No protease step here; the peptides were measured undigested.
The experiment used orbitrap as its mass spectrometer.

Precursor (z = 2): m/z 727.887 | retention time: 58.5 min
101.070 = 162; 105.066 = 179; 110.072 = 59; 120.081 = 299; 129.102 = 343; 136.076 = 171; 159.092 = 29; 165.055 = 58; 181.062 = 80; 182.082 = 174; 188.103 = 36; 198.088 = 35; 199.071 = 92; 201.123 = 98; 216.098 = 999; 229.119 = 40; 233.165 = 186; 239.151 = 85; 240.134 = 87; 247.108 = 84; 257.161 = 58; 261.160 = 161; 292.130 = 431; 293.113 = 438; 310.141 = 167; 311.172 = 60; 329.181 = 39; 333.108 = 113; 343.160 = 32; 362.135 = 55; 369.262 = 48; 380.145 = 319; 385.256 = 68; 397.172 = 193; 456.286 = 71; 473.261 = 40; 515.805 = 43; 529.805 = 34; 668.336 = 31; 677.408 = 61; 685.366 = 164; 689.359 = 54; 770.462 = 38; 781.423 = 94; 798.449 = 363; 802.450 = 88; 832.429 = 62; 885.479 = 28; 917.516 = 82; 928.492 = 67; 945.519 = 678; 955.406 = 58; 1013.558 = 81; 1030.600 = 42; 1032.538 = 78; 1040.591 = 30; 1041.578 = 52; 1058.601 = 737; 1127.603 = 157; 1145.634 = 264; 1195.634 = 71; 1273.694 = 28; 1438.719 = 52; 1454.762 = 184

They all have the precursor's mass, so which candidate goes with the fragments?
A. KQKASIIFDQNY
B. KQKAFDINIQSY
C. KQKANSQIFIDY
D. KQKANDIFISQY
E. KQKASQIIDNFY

KQKANDIFISQY, candidate D. b and y ions matched to peaks: 5 for A, 10 for B, 5 for C, 13 for D and 5 for E.

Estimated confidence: 99%
Assigned peaks: 182.082 (y1 +Y); 310.141 (y2 +Q); 397.172 (y3 +S); 257.161 (b2 +KQ); 385.256 (b3 +K); 685.366 (b6 +AND); 798.449 (b7 +I); 945.519 (b8 +F); 473.261 (b8++); 1058.601 (b9 +I); 529.805 (b9++); 1145.634 (b10 +S); 1273.694 (b11 +Q); 292.130 (y2-H2O); 293.113 (y2-NH3); 380.145 (y3-NH3); 239.151 (b2-H2O); 240.134 (b2-NH3); 668.336 (b6-NH3); 781.423 (b7-NH3); 928.492 (b8-NH3); 1040.591 (b9-H2O); 1041.578 (b9-NH3); 917.516 (a8); 1030.600 (a9); 1454.762 (precursor); 188.103 (int. SQ-CO); 198.088 (int. SQ-H2O); 201.123 (int. IS); 216.098 (int. SQ); 229.119 (int. DI); 233.165 (int. IF-CO); 261.160 (int. IF); 311.172 (int. ISQ-H2O); 329.181 (int. ISQ); 343.160 (int. NDI); 101.070 (immonium Q); 120.081 (immonium F); 136.076 (immonium Y)